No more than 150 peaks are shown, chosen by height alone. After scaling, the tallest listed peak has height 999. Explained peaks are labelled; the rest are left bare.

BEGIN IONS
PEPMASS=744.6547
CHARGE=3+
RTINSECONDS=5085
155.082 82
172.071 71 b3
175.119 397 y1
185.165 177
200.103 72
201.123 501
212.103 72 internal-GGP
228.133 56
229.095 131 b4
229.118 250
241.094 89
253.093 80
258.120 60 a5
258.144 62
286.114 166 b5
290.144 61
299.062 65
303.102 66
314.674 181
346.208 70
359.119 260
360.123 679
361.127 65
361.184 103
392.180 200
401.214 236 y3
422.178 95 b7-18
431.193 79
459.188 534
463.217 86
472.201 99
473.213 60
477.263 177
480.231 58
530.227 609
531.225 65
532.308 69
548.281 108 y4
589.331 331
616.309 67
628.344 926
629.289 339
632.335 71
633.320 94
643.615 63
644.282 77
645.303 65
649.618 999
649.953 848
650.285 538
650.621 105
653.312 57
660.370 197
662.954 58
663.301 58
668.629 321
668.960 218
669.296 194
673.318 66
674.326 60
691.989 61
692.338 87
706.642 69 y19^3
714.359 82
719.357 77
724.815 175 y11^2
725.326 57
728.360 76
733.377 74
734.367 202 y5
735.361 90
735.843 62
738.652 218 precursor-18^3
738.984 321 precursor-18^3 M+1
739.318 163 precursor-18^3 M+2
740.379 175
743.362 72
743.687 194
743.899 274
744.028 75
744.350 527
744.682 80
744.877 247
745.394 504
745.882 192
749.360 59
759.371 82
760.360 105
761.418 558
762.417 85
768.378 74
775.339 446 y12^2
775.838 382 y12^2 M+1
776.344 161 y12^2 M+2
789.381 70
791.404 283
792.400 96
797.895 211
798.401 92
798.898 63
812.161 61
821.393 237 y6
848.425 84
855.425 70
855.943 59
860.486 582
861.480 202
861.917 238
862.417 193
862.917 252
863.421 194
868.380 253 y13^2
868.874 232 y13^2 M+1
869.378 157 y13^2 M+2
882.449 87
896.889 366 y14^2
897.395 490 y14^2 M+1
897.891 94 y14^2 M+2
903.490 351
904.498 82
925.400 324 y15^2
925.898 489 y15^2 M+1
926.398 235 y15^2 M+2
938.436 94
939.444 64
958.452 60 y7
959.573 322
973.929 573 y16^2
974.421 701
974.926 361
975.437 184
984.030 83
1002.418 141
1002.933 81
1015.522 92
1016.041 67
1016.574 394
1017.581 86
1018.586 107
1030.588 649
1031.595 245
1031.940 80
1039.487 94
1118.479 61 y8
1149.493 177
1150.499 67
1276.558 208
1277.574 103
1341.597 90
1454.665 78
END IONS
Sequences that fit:
* GGGGGPGGWTC(cam)GLC(cam)HSWFPER (high, 99%)
Explained intensity: 24%
Protein: Zinc finger protein 687 (ZNF687, Q8N1G0)
Protein's organism: Homo sapiens
Observed mass: 2230.942 Da

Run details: The sample analysed here came from Homo sapiens. Sample conditions: strain: U2OS; treatment: hydroxyurea; time: 24 h; extract: His10-SUMO-2 conjugate purification (denaturing). The digest was prepared with trypsin. The fragmentation method was HCD.